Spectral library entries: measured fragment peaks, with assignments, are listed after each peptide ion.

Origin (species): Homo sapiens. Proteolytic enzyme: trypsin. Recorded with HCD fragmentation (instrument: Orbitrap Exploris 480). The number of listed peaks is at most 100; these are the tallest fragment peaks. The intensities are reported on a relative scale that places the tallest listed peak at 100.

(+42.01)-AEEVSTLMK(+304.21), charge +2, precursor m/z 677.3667
110.071	20	?
114.055	43	b(1)+
120.081	3	?
136.076	12	?
159.092	13	?
171.076	2	?
173.150	6	?
175.119	6	?
175.156	3	?
183.113	5	?
185.092	2	?
187.108	4	int VS
187.144	2	?
201.123	7	int EV-CO
207.643	4	?
213.087	8	?
215.102	2	a(2)+
221.640	3	?
222.157	2	?
229.118	4	int EV
230.170	45	?
231.097	4	int EE-CO
241.082	21	int EE-H2O
243.097	78	b(2)+
248.194	4	?
252.134	2	?
253.093	4	?
259.092	66	int EE
270.145	3	?
271.175	3	?
280.129	3	?
284.160	6	?
298.140	6	?
305.214	29	tag ion
312.155	5	?
323.225	2	?
340.150	2	int EEV-H2O
344.145	6	a(3)+
348.257	9	?
354.129	3	b(3)-H2O+
358.161	3	int EEV
372.140	100	b(3)+
376.251	35	?
388.288	10	?
390.303	2	?
404.283	5	?
406.263	2	?
409.171	3	?
414.278	4	?
418.298	5	?
427.182	2	?
434.257	3	?
442.273	13	?
443.214	5	a(4)+
450.317	5	?
451.320	93	y(1)+
461.304	2	?
461.341	4	?
471.208	30	b(4)+
489.336	18	?
491.278	6	?
505.294	2	?
519.310	7	?
540.231	5	b(5)-H2O+
541.343	2	?
546.357	5	?
548.286	3	?
558.357	3	?
564.404	23	?
576.367	13	?
581.358	3	?
582.360	68	y(2)+
603.378	13	?
620.358	9	?
623.267	3	?
632.394	2	?
633.389	2	?
649.421	4	?
659.405	10	?
688.468	3	?
695.445	16	y(3)+
716.463	6	?
733.440	3	?
747.421	8	?
762.504	4	?
772.489	7	?
778.535	5	?
790.500	16	?
796.492	8	y(4)+
818.457	4	?
847.502	4	?
865.569	10	?
883.524	13	y(5)+
903.583	9	?
978.651	5	?
1049.689	3	?
1124.734	4	?
1196.773	9	?
1197.777	11	?
1198.778	23	?
ID confidence: 99%

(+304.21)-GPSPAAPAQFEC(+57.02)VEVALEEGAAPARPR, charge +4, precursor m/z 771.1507
110.071	44	?
120.081	85	F immonium
136.076	21	?
141.102	47	?
152.057	14	?
159.092	13	?
169.097	47	?
175.119	83	y(1)+
186.124	10	?
213.087	14	?
216.098	12	?
229.093	12	?
230.170	42	?
231.098	35	?
240.134	13	int PAA
241.082	22	?
259.092	37	?
261.090	14	?
272.172	13	y(2)+
274.187	25	?
288.203	16	?
297.156	46	int PAQ
305.214	40	tag ion
312.119	15	?
313.185	18	?
322.190	17	?
323.225	10	?
347.090	18	?
357.709	13	?
362.236	27	b(1)+
376.161	11	?
388.288	34	?
403.230	19	?
403.700	11	?
404.200	19	?
404.283	11	?
418.298	12	?
425.262	58	?
438.162	10	?
451.320	52	?
456.172	9	?
476.134	16	?
528.310	66	b(3)-H2O+
540.289	19	?
546.321	100	b(3)+
550.388	16	?
562.351	9	?
562.786	14	?
579.337	11	y(5)-NH3+
596.367	15	y(5)+
606.302	14	?
619.336	13	y(12)++
641.823	17	?
653.395	30	?
666.857	16	?
668.871	19	y(13)++
669.331	26	?
686.416	18	a(5)+
714.411	68	b(5)+
717.381	22	?
718.476	10	?
729.905	10	?
730.408	12	?
733.391	18	y(14)++
734.509	14	?
750.414	9	?
754.373	20	?
757.454	15	a(6)+
761.857	12	?
762.359	13	?
766.479	20	?
773.923	15	y(15)-H2O++
782.926	11	y(15)++
785.448	72	b(6)+
795.459	15	y(8)+
806.390	58	?
807.393	63	?
808.385	14	?
853.940	10	y(16)-H2O++
862.940	36	y(16)++
919.473	24	?
920.476	38	?
924.500	10	y(9)+
927.461	29	y(17)++
939.523	13	?
968.982	11	?
1000.996	39	y(18)++
1033.506	9	?
1056.515	26	y(19)-NH3++
1065.026	21	y(19)++
1067.543	13	?
1100.547	22	y(20)++
1101.046	34	y(20)++ iso1
1123.568	10	?
1124.568	28	?
1149.071	64	y(21)++
1211.599	26	y(23)-NH3++
1220.636	14	y(12)-NH3+
1282.637	21	?
1385.738	11	?
ID confidence: 99%